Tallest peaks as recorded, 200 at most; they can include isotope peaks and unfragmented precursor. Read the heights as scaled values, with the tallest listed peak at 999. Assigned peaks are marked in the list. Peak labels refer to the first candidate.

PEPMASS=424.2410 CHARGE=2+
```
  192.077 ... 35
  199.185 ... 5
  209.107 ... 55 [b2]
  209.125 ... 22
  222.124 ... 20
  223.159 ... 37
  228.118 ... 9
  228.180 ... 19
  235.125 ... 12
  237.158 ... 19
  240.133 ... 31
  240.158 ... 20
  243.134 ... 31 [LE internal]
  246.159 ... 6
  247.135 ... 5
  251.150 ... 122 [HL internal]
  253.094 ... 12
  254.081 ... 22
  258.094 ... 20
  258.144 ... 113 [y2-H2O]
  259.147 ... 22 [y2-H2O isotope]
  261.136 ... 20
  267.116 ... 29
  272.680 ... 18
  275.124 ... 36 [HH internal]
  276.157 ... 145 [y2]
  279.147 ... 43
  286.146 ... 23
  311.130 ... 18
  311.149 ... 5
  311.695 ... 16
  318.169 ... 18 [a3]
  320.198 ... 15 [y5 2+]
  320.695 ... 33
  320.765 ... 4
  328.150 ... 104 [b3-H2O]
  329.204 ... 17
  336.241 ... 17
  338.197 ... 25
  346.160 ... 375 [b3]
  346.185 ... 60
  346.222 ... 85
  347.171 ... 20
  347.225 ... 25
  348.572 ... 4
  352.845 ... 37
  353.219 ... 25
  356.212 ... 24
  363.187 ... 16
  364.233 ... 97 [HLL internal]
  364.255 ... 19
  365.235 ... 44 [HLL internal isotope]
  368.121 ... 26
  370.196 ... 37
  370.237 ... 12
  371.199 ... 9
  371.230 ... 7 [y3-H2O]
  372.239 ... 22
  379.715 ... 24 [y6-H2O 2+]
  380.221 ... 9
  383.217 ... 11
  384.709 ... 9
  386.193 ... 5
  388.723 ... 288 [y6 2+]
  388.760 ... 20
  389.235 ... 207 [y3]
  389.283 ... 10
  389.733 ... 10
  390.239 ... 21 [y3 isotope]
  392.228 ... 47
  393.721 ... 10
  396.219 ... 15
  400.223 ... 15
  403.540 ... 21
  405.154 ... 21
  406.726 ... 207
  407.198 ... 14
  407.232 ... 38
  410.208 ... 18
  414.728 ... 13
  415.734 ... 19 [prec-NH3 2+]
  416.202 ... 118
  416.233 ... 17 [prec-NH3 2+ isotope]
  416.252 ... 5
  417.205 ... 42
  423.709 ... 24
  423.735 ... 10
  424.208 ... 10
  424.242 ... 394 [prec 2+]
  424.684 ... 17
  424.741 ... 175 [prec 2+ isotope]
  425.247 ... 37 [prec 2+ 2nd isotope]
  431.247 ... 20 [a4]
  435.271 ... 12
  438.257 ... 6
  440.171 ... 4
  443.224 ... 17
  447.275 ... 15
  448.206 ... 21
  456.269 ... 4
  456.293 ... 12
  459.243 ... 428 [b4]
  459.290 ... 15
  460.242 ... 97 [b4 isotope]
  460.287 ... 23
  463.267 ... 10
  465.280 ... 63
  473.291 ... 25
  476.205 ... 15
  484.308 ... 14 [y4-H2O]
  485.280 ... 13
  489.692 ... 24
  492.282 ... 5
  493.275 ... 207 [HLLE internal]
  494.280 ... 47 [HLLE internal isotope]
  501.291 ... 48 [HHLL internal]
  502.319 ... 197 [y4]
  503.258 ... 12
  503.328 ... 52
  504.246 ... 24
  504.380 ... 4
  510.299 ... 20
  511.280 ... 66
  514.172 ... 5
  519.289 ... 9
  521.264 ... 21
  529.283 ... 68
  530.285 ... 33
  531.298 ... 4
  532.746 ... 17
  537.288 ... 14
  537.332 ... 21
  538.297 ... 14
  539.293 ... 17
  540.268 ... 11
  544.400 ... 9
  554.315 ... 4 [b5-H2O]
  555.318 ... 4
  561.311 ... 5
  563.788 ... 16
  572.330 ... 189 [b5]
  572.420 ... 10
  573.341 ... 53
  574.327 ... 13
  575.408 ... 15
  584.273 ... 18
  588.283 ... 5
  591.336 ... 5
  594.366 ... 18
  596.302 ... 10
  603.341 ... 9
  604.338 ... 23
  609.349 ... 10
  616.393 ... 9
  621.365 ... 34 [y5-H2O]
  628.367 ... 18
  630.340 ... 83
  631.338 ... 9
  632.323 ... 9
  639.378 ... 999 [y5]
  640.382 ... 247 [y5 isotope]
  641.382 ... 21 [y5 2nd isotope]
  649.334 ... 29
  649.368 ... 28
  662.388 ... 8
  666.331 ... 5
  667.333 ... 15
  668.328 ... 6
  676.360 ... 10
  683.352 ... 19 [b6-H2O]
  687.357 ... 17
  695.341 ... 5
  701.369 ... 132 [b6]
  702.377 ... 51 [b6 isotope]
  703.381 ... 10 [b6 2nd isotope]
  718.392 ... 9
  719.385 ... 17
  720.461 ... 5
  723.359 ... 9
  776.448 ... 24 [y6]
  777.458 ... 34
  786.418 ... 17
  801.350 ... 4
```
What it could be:
- AHHLLEK | high, 99%
Modifications: none
Mass error: -4.4 ppm
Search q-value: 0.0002
Neutral mass: 846.467 Da
Residues the ladder does not order: none

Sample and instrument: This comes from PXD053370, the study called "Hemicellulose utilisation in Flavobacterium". Taxonomy: Flavobacterium sp. F52. Sample conditions: material: whole cells; medium: minimal A medium with glucose. Digestion enzyme: trypsin. Instrument | Orbitrap Fusion.